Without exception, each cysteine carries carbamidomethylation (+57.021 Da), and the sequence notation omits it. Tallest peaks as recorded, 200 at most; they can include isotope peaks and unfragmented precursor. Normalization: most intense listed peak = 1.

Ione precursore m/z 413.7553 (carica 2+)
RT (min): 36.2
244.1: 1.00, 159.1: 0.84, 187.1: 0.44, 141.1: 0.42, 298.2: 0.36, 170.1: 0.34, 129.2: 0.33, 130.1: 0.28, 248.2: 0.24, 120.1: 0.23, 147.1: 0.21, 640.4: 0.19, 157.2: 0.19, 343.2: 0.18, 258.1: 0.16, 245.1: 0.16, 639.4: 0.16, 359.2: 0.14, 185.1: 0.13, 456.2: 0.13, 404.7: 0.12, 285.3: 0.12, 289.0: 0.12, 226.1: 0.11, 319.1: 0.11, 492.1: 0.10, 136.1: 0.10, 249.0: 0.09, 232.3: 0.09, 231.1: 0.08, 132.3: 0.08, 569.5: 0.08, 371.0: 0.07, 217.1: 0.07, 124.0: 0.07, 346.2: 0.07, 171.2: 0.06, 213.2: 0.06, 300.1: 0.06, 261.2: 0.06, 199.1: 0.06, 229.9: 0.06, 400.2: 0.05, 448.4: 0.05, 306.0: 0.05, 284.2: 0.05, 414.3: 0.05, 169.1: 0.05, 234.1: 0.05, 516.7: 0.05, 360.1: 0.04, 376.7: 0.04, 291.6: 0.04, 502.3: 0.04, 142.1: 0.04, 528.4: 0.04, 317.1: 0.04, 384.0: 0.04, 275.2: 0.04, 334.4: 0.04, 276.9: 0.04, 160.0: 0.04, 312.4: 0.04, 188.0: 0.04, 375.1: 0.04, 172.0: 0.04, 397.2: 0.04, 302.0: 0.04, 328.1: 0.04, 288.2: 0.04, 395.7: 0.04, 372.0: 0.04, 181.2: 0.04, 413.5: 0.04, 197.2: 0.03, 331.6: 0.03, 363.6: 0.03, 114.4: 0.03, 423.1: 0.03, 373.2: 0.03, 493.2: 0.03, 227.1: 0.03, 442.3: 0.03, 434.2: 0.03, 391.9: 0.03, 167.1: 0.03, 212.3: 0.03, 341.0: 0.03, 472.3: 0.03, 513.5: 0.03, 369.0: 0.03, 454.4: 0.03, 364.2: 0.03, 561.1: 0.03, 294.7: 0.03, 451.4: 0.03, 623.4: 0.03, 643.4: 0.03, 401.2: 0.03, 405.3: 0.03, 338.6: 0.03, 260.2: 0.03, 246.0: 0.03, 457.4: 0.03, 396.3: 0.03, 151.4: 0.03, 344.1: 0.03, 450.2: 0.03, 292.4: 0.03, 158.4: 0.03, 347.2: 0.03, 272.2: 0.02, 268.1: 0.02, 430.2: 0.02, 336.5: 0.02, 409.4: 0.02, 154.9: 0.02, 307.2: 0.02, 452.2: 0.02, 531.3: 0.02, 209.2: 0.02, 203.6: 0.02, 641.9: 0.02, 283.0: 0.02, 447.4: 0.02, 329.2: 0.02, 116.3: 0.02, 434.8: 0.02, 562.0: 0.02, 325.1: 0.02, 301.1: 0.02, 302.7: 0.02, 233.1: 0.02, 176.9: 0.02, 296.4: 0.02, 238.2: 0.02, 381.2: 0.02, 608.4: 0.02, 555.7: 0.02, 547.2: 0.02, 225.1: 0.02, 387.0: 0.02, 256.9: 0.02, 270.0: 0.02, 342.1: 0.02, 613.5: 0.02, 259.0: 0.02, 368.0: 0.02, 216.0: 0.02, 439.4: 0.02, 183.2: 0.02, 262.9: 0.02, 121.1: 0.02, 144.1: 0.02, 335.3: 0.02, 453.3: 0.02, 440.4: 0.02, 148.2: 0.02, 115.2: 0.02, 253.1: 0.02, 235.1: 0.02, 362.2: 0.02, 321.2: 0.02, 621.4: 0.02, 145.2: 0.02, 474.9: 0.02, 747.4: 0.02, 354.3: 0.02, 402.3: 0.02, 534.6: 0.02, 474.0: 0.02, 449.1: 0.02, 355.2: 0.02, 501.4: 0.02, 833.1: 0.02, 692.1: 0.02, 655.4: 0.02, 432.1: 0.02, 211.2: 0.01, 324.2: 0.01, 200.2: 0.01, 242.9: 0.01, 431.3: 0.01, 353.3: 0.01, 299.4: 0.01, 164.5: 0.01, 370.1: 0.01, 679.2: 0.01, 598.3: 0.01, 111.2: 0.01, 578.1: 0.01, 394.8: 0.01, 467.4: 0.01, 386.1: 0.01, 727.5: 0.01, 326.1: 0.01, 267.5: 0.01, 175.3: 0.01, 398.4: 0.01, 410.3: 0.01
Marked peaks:
* 147.1 = y1 +K
* 244.1 = y2 +P
* 343.2 = y3 +V
* 456.2 = y4 +L
* 569.5 = y5 +I
* 285.3 = y5²⁺
* 640.4 = y6 +A
* 187.1 = b2 +GE
* 258.1 = b3 +A
* 129.2 = y1-H2O
* 226.1 = y2-H2O
* 169.1 = b2-H2O
* 159.1 = a2
* 404.7 = parent-H2O²⁺
First choice: GEAILVPK (confidence 99%)
Molecular formula: C38H67N9O11
Precursor error: +0.1 ppm
Matched intensity: 33%
Neutral mass: 825.496 Da

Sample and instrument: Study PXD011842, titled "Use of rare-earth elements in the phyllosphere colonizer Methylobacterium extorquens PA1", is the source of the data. The sample material stems from Methylorubrum extorquens PA1. Sample details: strain: PA1; material: bacterial cells; setting: in planta (Arabidopsis thaliana phyllosphere). Proteins were proteolysed with trypsin. Tandem mass spectra were obtained on Orbitrap Fusion by means of HCD fragmentation. The fragment scans are low resolution (about ±0.5 m/z).